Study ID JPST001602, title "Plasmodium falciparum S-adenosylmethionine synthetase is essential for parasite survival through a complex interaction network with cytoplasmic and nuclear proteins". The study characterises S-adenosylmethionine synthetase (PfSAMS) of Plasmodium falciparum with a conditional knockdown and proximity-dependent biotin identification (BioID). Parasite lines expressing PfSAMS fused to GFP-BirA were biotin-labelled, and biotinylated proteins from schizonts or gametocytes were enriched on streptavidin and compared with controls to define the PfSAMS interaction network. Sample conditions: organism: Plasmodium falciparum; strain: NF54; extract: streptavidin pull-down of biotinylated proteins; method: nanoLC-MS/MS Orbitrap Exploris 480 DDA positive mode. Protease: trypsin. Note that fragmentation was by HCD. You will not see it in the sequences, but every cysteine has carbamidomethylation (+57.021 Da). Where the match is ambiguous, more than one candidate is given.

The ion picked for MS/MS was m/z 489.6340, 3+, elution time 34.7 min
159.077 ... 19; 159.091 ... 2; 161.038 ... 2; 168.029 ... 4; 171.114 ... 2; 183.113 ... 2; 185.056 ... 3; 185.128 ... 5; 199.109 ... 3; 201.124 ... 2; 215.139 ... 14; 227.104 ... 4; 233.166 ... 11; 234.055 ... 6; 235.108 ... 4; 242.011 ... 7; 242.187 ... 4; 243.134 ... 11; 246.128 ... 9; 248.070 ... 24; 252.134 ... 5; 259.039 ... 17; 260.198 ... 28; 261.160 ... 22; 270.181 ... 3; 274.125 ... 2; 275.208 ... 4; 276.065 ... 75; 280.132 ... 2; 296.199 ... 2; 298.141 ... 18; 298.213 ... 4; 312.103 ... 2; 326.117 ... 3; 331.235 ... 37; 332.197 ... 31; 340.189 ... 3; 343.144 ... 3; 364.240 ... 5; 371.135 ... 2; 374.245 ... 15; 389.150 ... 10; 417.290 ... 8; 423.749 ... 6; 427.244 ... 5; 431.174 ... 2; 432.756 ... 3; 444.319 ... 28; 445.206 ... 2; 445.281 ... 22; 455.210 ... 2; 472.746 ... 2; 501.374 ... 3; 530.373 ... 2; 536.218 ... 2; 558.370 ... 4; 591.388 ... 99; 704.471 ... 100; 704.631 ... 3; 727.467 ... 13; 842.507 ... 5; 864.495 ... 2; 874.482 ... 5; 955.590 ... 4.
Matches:
1. LELGVLDPEIIKK [high, 90%]
Modified residues: none | Elemental formula: C68H119N15O20 | Calculated mass: 1465.8756 Da | Precursor error: +3.1 ppm | Backbone bonds with an ion: 6 of 12 | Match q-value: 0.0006 | Residues the ladder does not order: L1-E2, L3-V5, P8-E9
Explained peaks:
a2	215.139
b2	243.134
y2	275.208
y6²⁺	364.240
y4	501.374
y6	727.467
y7	842.507
y8	955.590
Apparently also in the isolation window: DCIFLALK [z=2] - y2 260.198, b2 276.065, y3 331.235, b3 389.150, y4 444.319, b4 536.218, y5 591.388, y6 704.471